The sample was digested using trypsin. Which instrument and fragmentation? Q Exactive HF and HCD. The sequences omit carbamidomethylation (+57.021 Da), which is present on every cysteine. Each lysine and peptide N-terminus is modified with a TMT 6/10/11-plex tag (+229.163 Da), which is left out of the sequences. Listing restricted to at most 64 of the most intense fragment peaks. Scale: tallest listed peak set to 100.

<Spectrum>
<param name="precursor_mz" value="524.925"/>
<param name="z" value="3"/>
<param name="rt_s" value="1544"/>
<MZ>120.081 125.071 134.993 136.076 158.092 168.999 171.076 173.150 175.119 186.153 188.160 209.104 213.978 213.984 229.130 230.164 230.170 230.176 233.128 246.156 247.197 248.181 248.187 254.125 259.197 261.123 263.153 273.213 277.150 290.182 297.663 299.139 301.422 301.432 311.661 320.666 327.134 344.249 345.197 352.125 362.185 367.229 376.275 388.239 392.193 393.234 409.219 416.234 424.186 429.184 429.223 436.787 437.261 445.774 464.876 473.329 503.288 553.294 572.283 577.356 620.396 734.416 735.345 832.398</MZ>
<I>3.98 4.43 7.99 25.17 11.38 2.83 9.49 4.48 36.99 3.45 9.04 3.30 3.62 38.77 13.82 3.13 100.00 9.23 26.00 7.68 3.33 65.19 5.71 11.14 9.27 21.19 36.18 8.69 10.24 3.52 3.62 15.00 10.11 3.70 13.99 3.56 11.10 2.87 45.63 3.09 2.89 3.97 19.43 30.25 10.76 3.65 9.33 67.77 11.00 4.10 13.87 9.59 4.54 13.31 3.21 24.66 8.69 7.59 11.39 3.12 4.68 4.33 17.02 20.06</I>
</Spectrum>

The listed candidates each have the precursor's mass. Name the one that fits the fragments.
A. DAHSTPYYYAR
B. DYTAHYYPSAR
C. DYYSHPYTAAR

The peptide is DAHSTPYYYAR (A).

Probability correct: 0.99
Interpreted peaks:
- Y immonium, 136.076
- y1-NH3, 158.092
- y1, 175.119
- y2-NH3, 229.130
- tag ion, 230.170
- y2, 246.156
- b3++, 277.150
- b4-H2O++, 311.661
- b4++, 320.666
- b1, 345.197
- b5-H2O++, 362.185
- a2, 388.239
- y3-NH3, 392.193
- y3, 409.219
- b2, 416.234
- int PYY, 424.186
- b3, 553.294
- y4, 572.283
- y5, 735.345
- y6, 832.398